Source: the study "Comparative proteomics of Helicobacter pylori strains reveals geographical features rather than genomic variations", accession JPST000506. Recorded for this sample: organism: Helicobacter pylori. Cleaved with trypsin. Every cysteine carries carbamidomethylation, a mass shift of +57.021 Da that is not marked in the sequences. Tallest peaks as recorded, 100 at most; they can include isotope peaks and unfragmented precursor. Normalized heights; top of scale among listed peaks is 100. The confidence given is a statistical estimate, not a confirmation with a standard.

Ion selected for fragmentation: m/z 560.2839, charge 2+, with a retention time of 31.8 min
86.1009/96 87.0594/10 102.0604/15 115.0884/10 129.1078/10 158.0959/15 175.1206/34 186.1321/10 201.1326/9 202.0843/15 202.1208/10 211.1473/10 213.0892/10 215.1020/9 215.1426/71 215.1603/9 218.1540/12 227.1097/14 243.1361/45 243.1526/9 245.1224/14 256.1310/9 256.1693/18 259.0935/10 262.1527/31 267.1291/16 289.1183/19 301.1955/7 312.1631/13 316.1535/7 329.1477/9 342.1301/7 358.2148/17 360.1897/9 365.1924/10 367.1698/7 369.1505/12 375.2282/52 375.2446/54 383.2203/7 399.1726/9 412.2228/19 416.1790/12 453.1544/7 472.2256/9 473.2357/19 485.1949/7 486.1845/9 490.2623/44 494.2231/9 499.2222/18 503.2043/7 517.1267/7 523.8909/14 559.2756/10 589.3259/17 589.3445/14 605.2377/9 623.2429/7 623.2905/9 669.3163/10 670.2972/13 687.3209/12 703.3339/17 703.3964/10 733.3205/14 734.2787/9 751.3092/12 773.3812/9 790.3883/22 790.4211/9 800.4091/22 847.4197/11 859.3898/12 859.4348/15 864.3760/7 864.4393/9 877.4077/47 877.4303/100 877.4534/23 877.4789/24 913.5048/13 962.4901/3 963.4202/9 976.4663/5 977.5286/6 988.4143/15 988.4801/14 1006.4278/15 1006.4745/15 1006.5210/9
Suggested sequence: LESSNVDLSR - 99%
Mods: none; Monoisotopic mass: 1118.5568 Da; Explained intensity: 35%; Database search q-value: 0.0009; Species: Helicobacter pylori; Neutral mass: 1118.553 Da; Residues the ladder does not order: S4-N5
Fragment assignments: 175.1206 is y1, 262.1527 is y2, 375.2282 is y3, 490.2623 is y4, 589.3259 is y5, 790.4211 is y7, 877.4303 is y8, 1006.4745 is y9, 243.1361 is b2, 245.1224 is y2-NH3, 358.2148 is y3-NH3, 473.2357 is y4-NH3, 773.3812 is y7-NH3, 859.4348 is y8-H2O, 988.4801 is y9-H2O, 215.1426 is a2, 329.1477 is internal-NVD, 416.1790 is internal-SNVD